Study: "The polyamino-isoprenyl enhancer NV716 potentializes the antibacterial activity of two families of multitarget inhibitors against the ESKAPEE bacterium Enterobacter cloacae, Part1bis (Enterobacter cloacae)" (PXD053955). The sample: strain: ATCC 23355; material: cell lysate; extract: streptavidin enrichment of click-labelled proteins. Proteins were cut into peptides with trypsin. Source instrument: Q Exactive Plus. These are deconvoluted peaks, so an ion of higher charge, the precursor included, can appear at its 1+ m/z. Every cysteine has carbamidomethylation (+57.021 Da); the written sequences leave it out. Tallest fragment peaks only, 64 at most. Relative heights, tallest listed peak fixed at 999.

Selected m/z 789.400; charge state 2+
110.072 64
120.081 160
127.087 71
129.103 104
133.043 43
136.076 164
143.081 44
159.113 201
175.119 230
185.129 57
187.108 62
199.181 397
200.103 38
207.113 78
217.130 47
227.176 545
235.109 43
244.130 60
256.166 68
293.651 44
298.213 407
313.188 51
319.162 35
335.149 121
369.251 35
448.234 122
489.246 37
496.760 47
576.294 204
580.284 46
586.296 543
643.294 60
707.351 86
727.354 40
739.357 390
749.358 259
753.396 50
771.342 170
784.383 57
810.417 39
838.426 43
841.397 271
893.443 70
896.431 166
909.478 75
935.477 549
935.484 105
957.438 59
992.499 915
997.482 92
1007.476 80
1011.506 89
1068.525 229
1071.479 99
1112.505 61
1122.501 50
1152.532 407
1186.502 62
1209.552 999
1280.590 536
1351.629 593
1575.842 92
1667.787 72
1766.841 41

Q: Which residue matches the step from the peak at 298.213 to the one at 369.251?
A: Delta = 71.038; match: alanine (A) (residue mass 71.037).

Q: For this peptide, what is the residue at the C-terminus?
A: Arginine (R).

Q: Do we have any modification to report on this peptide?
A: No reportable modification.

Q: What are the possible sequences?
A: LLAAGCGPVYQLCR, probability 0.99

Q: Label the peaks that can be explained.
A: 133.043 (imm(C(cam))), 136.076 (imm(Y)), 143.081 (int. AA), 175.119 (y1), 185.129 (int. LA), 199.181 (a2), 200.103 (int. AAG), 227.176 (b2), 256.166 (int. LAA), 298.213 (b3), 313.188 (int. LAAG), 335.149 (y2), 369.251 (b4), 448.234 (y3), 576.294 (y4), 739.357 (y5), 838.426 (y6), 935.477 (y7), 992.499 (y8), 1152.532 (y9), 1209.552 (y10), 1280.590 (y11), 1351.629 (y12)

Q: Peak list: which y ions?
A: y1, y2, y3, y4, y5, y6, y7, y8, y9, y10, y11 and y12.

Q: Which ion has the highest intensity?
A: It is y10 at m/z 1209.552: the last 10 residues (GCGPVYQLCR), charge 1+.